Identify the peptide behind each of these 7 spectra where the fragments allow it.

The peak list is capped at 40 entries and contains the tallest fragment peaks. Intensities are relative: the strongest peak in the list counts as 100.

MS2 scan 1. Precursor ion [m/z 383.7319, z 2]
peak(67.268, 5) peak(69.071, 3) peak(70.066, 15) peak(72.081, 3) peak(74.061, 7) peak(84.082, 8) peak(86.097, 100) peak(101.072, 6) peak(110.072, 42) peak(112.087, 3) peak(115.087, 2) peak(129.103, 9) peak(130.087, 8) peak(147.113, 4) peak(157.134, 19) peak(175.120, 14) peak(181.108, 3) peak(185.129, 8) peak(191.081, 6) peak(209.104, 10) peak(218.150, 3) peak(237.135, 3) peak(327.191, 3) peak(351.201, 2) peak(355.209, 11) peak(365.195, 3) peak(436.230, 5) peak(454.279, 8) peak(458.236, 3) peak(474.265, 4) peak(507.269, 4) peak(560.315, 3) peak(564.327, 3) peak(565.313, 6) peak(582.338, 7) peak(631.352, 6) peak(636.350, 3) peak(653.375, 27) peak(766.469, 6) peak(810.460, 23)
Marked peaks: y1 147.11, y2 218.15, y3 355.21, y4 454.28, y5 582.34, y6 653.38, y6(2+) 327.19, b2 185.13, y1-H2O 129.10, y1-NH3 130.09, y5-NH3 565.31, y6-NH3 636.35, a2 157.13, HA-CO internal 181.11, HA internal 209.10, VH internal 237.14, QVH internal 365.20, AQVH internal 436.23, Imm-V 72.08, Imm-K-NH3 84.08, Imm-L/I 86.10, Imm-Q 101.07, Imm-H 110.07
Peptide matches:
1) IAQVHAK [95%]
Protein's organism: Streptomyces rimosus

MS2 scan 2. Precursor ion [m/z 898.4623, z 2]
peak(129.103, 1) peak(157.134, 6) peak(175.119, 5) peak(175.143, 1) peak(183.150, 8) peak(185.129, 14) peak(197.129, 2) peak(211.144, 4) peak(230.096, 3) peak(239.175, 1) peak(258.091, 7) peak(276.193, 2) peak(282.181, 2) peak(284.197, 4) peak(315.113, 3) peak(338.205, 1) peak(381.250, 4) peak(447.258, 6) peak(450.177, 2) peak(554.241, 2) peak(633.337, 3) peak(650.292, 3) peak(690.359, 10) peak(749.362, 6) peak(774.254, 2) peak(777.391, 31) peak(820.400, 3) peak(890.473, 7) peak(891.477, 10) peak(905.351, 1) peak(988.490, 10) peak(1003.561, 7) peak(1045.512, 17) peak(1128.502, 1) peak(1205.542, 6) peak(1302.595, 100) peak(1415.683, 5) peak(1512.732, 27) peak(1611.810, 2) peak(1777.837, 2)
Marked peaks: no ion series assigned
Peptide matches: unassigned

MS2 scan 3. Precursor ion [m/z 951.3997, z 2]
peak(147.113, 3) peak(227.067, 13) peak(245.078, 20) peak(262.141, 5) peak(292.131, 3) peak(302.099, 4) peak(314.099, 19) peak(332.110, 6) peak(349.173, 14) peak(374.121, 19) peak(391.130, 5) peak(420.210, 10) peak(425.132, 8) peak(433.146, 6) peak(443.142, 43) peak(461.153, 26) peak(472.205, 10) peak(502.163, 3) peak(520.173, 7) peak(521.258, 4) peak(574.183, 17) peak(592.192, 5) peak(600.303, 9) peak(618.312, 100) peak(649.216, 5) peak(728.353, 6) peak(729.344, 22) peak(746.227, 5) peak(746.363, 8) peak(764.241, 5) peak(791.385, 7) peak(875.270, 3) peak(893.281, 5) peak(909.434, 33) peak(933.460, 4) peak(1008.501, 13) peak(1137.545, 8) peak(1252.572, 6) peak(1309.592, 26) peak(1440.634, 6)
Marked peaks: no ion series assigned
Peptide matches: unassigned

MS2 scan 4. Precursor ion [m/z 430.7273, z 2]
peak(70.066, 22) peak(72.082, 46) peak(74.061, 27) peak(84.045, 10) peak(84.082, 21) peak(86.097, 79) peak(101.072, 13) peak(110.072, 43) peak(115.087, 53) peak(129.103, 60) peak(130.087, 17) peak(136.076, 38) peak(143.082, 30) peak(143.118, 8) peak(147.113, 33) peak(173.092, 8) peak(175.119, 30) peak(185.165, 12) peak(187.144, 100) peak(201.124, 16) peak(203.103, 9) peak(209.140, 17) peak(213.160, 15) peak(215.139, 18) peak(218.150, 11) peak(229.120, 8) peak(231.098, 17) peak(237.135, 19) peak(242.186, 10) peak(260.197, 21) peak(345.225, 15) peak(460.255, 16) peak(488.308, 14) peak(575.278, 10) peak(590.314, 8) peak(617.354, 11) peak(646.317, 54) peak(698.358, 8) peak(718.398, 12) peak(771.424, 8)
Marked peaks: y1 175.12, y3 345.23, y4 460.26, y5 575.28, y6 646.32, b2 215.14, a1 74.06, a2 187.14, Imm-V 72.08, Imm-L/I 86.10
Peptide matches:
1) TLADDVAR [85%]
Protein's organism: Streptomyces rimosus

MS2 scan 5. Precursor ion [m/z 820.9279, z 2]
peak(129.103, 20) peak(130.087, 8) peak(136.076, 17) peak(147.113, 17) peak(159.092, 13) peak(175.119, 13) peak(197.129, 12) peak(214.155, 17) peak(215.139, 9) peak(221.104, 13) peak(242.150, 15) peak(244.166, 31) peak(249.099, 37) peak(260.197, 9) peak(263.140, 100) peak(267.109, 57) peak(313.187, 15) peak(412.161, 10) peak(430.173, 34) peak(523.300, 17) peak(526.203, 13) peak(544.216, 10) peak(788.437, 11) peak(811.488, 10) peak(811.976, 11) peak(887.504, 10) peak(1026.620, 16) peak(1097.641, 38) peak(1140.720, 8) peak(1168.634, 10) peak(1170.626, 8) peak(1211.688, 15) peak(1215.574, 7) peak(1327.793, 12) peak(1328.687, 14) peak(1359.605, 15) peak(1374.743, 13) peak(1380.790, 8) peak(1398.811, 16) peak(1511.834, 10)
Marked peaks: no ion series assigned
Peptide matches: unassigned

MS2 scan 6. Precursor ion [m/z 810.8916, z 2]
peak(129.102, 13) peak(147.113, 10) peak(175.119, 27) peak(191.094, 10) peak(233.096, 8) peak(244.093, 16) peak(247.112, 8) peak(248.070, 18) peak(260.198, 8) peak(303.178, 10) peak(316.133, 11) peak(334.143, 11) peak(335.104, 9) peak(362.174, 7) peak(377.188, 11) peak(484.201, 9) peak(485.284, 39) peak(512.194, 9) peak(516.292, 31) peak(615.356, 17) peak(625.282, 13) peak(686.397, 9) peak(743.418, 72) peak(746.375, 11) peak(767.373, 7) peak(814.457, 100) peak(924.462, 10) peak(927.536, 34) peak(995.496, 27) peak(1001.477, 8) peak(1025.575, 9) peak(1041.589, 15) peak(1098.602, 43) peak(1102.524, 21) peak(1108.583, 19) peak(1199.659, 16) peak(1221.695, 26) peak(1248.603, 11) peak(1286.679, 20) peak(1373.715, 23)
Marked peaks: no ion series assigned
Peptide matches: none found

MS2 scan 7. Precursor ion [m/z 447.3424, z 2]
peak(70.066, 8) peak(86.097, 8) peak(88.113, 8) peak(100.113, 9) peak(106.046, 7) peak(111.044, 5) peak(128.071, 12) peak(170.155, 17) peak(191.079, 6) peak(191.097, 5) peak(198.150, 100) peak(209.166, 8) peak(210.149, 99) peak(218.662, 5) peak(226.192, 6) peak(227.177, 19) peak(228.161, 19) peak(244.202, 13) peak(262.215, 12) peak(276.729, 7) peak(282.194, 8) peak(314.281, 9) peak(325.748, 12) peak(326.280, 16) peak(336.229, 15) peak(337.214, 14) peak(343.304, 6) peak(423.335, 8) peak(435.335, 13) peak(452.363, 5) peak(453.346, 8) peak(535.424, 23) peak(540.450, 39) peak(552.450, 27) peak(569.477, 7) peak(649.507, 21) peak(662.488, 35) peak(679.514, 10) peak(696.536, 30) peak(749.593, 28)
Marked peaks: no ion series assigned
Peptide matches: no confident match

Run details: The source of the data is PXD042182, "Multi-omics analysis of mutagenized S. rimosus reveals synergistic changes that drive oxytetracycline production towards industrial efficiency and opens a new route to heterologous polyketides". The sample under study is from Streptomyces rimosus subsp. rimosus. The digestion used trypsin. Note that the instrument was Q Exactive HF. The software merged each recognised isotope cluster into one peak at charge 1.